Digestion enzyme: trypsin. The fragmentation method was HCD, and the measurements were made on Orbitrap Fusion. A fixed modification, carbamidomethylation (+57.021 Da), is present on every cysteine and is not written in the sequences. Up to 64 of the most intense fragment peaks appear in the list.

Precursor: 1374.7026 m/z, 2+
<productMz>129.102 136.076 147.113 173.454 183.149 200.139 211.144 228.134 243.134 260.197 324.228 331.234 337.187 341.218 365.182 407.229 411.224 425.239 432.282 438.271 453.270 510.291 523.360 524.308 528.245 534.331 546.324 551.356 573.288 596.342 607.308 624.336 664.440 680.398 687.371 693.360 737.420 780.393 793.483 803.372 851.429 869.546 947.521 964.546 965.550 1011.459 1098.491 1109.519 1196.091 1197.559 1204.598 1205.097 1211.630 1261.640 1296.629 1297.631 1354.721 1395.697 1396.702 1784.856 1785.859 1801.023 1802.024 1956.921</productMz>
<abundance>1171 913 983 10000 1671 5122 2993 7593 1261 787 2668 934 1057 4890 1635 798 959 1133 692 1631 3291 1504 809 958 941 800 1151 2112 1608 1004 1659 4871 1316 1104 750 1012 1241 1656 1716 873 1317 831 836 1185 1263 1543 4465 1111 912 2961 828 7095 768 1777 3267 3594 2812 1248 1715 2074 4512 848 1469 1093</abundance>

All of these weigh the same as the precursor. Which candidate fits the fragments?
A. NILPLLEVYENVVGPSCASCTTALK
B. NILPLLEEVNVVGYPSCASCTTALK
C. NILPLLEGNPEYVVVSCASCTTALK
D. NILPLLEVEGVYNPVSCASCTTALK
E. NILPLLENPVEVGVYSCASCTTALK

NILPLLEGNPEYVVVSCASCTTALK, listed as C. The number of matched b and y ions is 16 for A, 16 for B, 21 for C, 17 for D and 16 for E.

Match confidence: 99%
Fragment annotation:
- y1-18, 129.102
- Y immonium, 136.076
- y1, 147.113
- internal-LP-28, 183.149
- a2, 200.139
- internal-LP, 211.144
- b2, 228.134
- internal-LE, 243.134
- y2, 260.197
- internal-ILP, 324.228
- y3, 331.234
- b3, 341.218
- y4, 432.282
- b4, 438.271
- internal-PLLE, 453.270
- internal-PLLEG, 510.291
- a5, 523.360
- b5-17, 534.331
- b5, 551.356
- internal-PLLEGN, 624.336
- b6, 664.440
- internal-PEYVVV, 687.371
- y6, 693.360
- y7, 780.393
- b7, 793.483
- y8, 851.429
- b9-17, 947.521
- b9, 964.546
- b9 iso1, 965.550
- y9, 1011.459
- y10, 1098.491
- y22-17^2, 1196.091
- y11, 1197.559
- y22^2, 1204.598
- y12, 1296.629
- y12 iso1, 1297.631
- y13, 1395.697
- y13 iso1, 1396.702
- y16, 1784.856